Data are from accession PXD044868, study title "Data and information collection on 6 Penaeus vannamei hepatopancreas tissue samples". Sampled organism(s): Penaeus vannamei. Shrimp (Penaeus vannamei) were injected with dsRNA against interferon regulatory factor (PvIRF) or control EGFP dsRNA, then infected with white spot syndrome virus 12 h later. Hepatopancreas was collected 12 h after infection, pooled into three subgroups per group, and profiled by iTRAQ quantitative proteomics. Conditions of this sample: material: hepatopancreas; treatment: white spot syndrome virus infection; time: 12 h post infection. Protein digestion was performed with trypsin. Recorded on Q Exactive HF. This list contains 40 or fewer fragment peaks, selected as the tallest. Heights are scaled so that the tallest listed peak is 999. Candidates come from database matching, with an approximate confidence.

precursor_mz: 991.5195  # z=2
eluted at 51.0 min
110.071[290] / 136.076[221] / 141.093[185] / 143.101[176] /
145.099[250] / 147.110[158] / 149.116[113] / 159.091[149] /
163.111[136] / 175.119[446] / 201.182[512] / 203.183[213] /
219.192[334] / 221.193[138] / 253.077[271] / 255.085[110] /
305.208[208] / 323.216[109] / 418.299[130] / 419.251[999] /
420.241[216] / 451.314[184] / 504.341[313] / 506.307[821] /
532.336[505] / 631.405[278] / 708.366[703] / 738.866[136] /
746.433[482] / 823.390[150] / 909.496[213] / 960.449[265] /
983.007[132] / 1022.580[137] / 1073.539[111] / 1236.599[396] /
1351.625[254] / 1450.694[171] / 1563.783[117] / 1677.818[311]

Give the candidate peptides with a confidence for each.
(+304.21)-NLVDYIHDSDFLAR
Estimated confidence: 0.99

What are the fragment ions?
110.071 is H immonium; 136.076 is Y immonium; 175.119 is y1; 419.251 is b1; 504.341 is a2; 506.307 is y4; 532.336 is b2; 631.405 is b3; 708.366 is y6; 738.866 is b10^2+; 746.433 is b4; 823.390 is y7; 909.496 is b5; 960.449 is y8; 983.007 is parent-NH3^2+; 1022.580 is b6; 1073.539 is y9; 1236.599 is y10; 1351.625 is y11; 1450.694 is y12; 1563.783 is y13

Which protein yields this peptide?
Mutant C-type lectin (C7M84_015419, A0A423U9P3), residues 99 to 112.

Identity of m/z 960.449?
That peak, m/z 960.449, is y8: the last 8 residues (HDSDFLAR), charge 1+.

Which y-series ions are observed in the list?
y1, y4, y6, y7, y8, y9, y10, y11, y12 and y13.